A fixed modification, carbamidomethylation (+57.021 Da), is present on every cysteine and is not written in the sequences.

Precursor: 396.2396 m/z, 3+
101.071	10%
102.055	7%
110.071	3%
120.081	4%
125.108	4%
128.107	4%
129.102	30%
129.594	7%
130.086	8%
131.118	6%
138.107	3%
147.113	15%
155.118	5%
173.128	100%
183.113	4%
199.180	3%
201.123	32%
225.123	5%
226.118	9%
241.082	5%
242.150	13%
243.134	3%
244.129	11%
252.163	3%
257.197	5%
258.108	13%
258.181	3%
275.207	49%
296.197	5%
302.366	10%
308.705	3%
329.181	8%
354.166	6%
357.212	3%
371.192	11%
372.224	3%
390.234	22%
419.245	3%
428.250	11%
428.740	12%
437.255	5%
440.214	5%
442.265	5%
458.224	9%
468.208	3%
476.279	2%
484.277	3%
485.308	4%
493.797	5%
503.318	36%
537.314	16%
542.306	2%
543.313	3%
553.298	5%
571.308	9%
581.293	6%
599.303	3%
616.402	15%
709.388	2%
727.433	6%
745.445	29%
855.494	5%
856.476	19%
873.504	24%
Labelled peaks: 101.071 (imm. Q), 102.055 (imm. E), 129.102 (y1-H2O), 129.594 (y2-NH3++), 130.086 (y1-NH3), 138.107 (y2++), 147.113 (y1), 173.128 (a2), 183.113 (b2-H2O), 201.123 (b2), 225.123 (EI-H2O internal), 242.150 (IQ internal), 243.134 (EI internal), 244.129 (DK internal), 252.163 (y4++), 257.197 (y2-H2O), 258.108 (QE internal), 258.181 (y2-NH3), 275.207 (y2), 296.197 (b3-H2O), 308.705 (y5++), 329.181 (SIQ internal), 357.212 (IDK internal), 371.192 (IQE internal), 372.224 (y3-H2O), 390.234 (y3), 428.250 (y7-H2O++), 428.740 (y7-NH3++), 437.255 (y7++), 442.265 (b4), 458.224 (SIQE internal), 484.277 (IQEI internal), 485.308 (y4-H2O), 493.797 (y8++), 503.318 (y4), 537.314 (y9++), 543.313 (a5), 553.298 (b5-H2O), 571.308 (b5), 616.402 (y5), 727.433 (y6-H2O), 745.445 (y6), 855.494 (y7-H2O), 856.476 (y7-NH3), 873.504 (y7)
Top candidate: LSIQEIIDKK (confidence 99%)
Modifications: none
Molecular formula: C53H95N13O17
Intensity explained: 88%
Cleavages seen: 9 of 9
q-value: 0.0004
Protein's organism: Legionella pneumophila
Stretches of unproven order: none

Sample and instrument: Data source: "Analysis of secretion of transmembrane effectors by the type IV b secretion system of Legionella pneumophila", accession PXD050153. The sample material stems from Legionella pneumophila. Digestion was done with trypsin. Fragmentation: HCD; instrument: Q Exactive.